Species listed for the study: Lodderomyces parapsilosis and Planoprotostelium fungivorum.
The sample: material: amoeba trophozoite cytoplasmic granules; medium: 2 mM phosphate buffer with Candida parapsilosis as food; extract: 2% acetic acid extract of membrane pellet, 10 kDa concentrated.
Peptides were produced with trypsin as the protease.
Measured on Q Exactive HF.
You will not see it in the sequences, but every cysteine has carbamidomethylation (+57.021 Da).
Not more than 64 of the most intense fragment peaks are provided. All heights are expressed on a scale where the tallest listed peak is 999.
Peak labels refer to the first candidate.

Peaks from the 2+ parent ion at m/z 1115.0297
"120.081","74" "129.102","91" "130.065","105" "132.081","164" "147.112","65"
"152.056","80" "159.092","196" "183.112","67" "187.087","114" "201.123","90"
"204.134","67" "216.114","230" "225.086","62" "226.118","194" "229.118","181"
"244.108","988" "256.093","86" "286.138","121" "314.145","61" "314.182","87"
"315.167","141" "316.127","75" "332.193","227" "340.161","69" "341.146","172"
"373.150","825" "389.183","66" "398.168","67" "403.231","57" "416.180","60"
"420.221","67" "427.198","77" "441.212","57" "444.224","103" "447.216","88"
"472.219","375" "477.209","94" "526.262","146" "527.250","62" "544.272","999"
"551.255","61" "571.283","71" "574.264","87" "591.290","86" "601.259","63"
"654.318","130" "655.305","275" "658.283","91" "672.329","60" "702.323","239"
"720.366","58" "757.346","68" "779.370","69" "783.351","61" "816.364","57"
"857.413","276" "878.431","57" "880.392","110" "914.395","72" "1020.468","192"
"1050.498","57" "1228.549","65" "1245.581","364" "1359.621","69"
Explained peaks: 129.10 = y1-H2O; 147.11 = y1; 159.09 = immonium W; 201.12 = int(EV-CO); 204.13 = y2; 216.11 = a2; 226.12 = int(PQ); 229.12 = int(EV); 244.11 = b2; 286.14 = int(VEG); 314.15 = int(GQQ); 314.18 = y3-H2O; 315.17 = y3-NH3; 316.13 = int(WE); 332.19 = y3; 340.16 = int(NPQ); 341.15 = int(QPD); 373.15 = b3; 389.18 = int(PQY); 398.17 = int(PDQG); 444.22 = a4; 447.22 = y4; 472.22 = b4; 477.21 = int(QYGQ); 526.26 = y5-H2O; 527.25 = y5-NH3; 544.27 = y5; 571.28 = b5; 574.26 = int(PQYGQ); 654.32 = y6-H2O; 655.31 = y6-NH3; 672.33 = y6; 702.32 = int(PQYGQQ); 757.35 = b7; 783.35 = y7-NH3; 857.41 = y8; 1020.47 = y9; 1228.55 = y11-NH3; 1245.58 = y11; 1359.62 = y12
Best match: GWEVVEGINPQYGQQPDQGK
Probability correct: 99%
PTMs: none
Calculated mass: 2228.0498 Da
Error: -2.2 ppm
Intensity explained: 81%
Bond coverage: 15 of 19
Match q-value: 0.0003
Order not shown by the fragments: G1-W2, E6-G7, P10-Q11, G13-Q14